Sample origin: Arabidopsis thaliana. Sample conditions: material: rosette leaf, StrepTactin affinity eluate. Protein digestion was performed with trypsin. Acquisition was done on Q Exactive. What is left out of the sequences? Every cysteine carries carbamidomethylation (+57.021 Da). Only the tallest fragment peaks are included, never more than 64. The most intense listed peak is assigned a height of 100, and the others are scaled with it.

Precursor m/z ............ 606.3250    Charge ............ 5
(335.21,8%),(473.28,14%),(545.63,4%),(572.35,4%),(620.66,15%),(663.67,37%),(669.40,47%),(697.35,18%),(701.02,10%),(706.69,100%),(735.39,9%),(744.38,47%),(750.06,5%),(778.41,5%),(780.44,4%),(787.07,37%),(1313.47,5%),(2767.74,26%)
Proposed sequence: RQNHTYRPNRPLTPQEELQPVGQIR
Match probability: 90%
Lower-ranked matches: none in contention
Modifications: none | Bonds covered: 8 of 24 | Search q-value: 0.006 | Stretches of unproven order: R1-T13, P14-Q15, G22-R25
Marked peaks:
m/z 335.21: y6++
m/z 473.28: y4
m/z 545.63: b13+++
m/z 572.35: y5
m/z 620.66: b15+++
m/z 663.67: b16+++
m/z 669.40: y6
m/z 706.69: b17+++
m/z 744.38: b18+++
m/z 780.44: y7-NH3
m/z 787.07: b19+++